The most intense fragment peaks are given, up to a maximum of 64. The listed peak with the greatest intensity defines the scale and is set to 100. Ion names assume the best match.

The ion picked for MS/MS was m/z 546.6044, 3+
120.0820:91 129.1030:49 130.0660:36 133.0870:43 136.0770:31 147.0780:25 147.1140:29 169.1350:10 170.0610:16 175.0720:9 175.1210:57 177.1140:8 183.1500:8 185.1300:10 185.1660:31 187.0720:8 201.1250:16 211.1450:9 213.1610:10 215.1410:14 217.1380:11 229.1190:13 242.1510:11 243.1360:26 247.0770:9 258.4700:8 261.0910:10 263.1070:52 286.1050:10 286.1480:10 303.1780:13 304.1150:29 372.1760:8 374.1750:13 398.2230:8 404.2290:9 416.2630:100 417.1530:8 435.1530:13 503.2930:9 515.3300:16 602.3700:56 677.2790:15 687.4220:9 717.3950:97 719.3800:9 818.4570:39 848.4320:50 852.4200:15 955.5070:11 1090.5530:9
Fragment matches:
m/z 175.1210: y(1)
m/z 303.1780: y(2)
m/z 416.2630: y(3)
m/z 515.3300: y(4)
m/z 602.3700: y(5)
m/z 717.3950: y(6)
m/z 848.4320: y(7)
m/z 1090.5530: y(9)
m/z 175.0720: b(2)
m/z 304.1150: b(3)
m/z 435.1530: b(4)
m/z 677.2790: b(6)
m/z 286.1480: y(2)-NH3
m/z 286.1050: b(3)-H2O
m/z 147.0780: a(2)
m/z 185.1660: internal VI-CO
m/z 213.1610: internal VI
m/z 215.1410: internal IE-CO
m/z 242.1510: internal IQ
m/z 243.1360: internal IE
m/z 247.0770: internal MD
m/z 261.0910: internal EM
m/z 374.1750: internal EMI
Proposed sequence: SSEMIEIMDSVIQR - 99%
Modifications: none
Intensity explained: 52%

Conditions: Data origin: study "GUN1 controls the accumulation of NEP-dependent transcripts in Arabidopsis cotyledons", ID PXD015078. The sample comes from Arabidopsis thaliana. Sample conditions: strain: Col-0; genotype: wild type; material: seedlings (cotyledons); treatment: lincomycin; time: 6 days after sowing; extract: soluble protein fraction. Digestion protease: trypsin. The instrument was Q Exactive.